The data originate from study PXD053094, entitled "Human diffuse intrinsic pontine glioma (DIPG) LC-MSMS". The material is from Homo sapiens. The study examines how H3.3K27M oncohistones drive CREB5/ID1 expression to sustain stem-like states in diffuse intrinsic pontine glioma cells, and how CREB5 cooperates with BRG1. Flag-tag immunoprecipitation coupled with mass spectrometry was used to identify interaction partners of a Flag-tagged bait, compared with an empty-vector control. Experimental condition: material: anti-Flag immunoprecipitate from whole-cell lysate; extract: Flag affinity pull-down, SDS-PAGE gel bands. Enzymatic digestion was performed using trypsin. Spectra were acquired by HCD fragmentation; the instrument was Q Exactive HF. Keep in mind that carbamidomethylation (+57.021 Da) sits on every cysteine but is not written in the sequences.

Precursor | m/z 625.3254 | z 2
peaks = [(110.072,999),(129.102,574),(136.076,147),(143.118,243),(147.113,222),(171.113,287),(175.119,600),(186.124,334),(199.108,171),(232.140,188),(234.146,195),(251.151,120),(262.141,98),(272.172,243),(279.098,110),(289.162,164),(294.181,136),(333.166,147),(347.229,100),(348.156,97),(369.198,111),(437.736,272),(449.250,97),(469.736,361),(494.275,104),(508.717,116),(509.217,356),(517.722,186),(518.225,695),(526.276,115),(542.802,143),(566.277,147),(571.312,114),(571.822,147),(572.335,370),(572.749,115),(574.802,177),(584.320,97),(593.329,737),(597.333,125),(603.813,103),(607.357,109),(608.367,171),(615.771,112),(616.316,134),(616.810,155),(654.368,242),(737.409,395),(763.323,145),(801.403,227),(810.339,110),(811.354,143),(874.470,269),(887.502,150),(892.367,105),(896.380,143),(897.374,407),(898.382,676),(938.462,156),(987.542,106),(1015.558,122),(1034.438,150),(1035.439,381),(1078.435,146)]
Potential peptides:
  TPLHM[Oxidation]TALHGR: 0.99
Formula: C53H88N18O15S; Monoisotopic mass: 1248.6397 Da; Error: -2.8 ppm; Explained intensity: 42%; Bonds covered: 8 of 10; Protein: Serine/threonine-protein phosphatase 6 regulatory ankyrin repeat subunit A (ANKRD28, O15084); Protein positions: 308-318; Organism: Homo sapiens; Residues whose order the peaks leave open: T6-L8
Matched peaks: 110.072: immonium H | 593.329: precursor-CH4SO++ | 175.119: y1+ | 737.409: y7-CH4SO+ | 469.736: y8++ | 171.113: a2+ | 437.736: y8-CH4SO++ | 874.470: y8-CH4SO+ | 654.368: y6+ | 801.403: y7+ | 232.140: y2+ | 574.802: y10++ | 199.108: b2+ | 938.462: y8+ | 616.810: precursor-NH3++ | 542.802: y10-CH4SO++ | 294.181: b3-H2O+ | 616.316: precursor-H2O++ | 526.276: y9++ | 369.198: y3+ | 987.542: y9-CH4SO+ | 494.275: y9-CH4SO++ | 449.250: b4+